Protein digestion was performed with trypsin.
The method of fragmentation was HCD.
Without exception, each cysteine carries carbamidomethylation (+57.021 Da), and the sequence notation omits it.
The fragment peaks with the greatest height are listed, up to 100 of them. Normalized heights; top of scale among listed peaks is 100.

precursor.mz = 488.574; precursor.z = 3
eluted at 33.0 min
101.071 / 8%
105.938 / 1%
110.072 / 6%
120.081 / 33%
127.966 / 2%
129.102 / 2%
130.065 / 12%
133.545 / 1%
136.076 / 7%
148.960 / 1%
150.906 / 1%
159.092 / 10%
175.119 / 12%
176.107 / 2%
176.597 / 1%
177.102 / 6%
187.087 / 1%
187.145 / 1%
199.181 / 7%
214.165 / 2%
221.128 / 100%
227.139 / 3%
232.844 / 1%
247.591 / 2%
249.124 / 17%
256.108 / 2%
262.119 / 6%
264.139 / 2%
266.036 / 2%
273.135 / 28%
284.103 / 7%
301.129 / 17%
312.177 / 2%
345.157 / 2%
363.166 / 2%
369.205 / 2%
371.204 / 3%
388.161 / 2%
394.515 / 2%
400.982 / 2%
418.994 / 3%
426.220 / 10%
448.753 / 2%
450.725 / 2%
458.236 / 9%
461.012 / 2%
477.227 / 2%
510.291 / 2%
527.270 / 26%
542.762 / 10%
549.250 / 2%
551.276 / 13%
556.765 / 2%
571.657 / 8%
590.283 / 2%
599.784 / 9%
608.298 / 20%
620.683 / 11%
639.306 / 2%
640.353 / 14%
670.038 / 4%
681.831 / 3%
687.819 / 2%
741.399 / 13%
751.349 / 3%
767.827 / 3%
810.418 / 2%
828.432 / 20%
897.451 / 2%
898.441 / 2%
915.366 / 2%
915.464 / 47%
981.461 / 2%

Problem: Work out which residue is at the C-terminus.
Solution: The residue is arginine (R).

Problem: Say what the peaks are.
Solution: 110.072 [immonium H] | 120.081 [immonium F] | 159.092 [immonium W] | 175.119 [y1] | 221.128 [a2] | 249.124 [b2] | 262.119 [internal FN] | 264.139 [y4^2] | 273.135 [internal NW-CO] | 301.129 [internal NW] | 312.177 [y2] | 345.157 [b3-H2O] | 363.166 [b3] | 371.204 [y6^2] | 388.161 [internal NWS] | 426.220 [y3] | 458.236 [y8^2] | 527.270 [y4] | 542.762 [y9-NH3^2] | 549.250 [b4] | 551.276 [y9^2] | 599.784 [y10-NH3^2] | 608.298 [y10^2] | 640.353 [y5] | 681.831 [y11^2] | 741.399 [y6] | 810.418 [y7-H2O] | 828.432 [y7] | 897.451 [y8-H2O] | 898.441 [y8-NH3] | 915.464 [y8]

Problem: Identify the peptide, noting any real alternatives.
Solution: TFNWSSTLTNHR
Match probability: 0.99